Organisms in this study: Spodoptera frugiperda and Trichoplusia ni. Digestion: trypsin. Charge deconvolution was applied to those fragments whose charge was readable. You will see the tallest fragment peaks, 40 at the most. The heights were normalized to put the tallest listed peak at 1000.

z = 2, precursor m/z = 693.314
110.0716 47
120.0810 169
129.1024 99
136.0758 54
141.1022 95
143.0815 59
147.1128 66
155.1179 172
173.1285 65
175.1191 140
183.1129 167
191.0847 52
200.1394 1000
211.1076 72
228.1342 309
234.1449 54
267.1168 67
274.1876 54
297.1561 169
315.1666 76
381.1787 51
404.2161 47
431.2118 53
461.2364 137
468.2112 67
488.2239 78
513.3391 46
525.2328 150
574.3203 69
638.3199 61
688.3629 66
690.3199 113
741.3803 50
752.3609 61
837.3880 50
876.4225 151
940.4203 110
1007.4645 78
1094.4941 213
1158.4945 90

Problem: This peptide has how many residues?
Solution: Residues: 13.

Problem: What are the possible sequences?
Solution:
1. NISMGMNLGSM[Oxidation]SK 0.99

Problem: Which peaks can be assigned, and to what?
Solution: 200.1394 -> a2, 228.1342 -> b2, 1094.4941 -> y11-CH4SO, 297.1561 -> b3-H2O, 876.4225 -> y9-CH4SO, 525.2328 -> y5, 461.2364 -> y5-CH4SO, 940.4203 -> y9, 129.1024 -> y1-H2O, 1158.4945 -> y11, 1007.4645 -> y10-CH4SO, 315.1666 -> b3, 211.1076 -> b2-NH3, 574.3203 -> y6-CH4SO, 468.2112 -> y4, 688.3629 -> y7-CH4SO, 147.1128 -> y1, 638.3199 -> y6, 752.3609 -> y7, 234.1449 -> y2, 381.1787 -> y3, 404.2161 -> y4-CH4SO